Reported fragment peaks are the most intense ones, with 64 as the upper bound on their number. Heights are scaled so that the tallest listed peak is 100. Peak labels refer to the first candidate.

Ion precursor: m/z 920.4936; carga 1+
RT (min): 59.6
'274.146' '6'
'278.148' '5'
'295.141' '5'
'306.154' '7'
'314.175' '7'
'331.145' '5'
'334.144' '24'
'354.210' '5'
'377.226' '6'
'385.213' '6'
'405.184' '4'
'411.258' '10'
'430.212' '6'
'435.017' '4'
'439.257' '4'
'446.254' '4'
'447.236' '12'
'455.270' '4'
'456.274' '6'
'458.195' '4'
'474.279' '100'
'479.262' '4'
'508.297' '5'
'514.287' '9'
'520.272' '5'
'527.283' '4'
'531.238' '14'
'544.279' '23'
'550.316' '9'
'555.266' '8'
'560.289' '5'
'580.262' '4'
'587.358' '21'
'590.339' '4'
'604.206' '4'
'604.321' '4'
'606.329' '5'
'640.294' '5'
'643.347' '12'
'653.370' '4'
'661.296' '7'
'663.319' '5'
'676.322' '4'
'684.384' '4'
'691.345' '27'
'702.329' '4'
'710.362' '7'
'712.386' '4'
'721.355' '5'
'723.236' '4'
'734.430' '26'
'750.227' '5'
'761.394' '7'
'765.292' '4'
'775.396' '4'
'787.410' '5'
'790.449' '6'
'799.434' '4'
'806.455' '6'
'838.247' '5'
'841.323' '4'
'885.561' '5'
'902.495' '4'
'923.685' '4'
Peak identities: {"278.15": "y2 +MK", "377.23": "y3 +V", "474.28": "y4 +P", "587.36": "y5 +L", "734.43": "y6 +F", "334.14": "b3 +ADF", "447.24": "b4 +L", "544.28": "b5 +P", "643.35": "b6 +V", "306.15": "a3", "902.50": "precursor-18"}
Rank 1: ADFLPVMK
Estimated confidence: 99%
Molecular formula: C43H69N9O11S
Theoretical neutral mass: 919.4837 Da
Mass error: +2.8 ppm
Explained intensity: 44%
Backbone bonds with an ion: 5 of 7
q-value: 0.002
Protein's organism: Homo sapiens
Order taken from the database: A1-D2, M7-K8

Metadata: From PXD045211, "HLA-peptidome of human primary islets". Taxonomy: Homo sapiens. The workflow contained no protease digestion step. Instrument used: timsTOF SCP.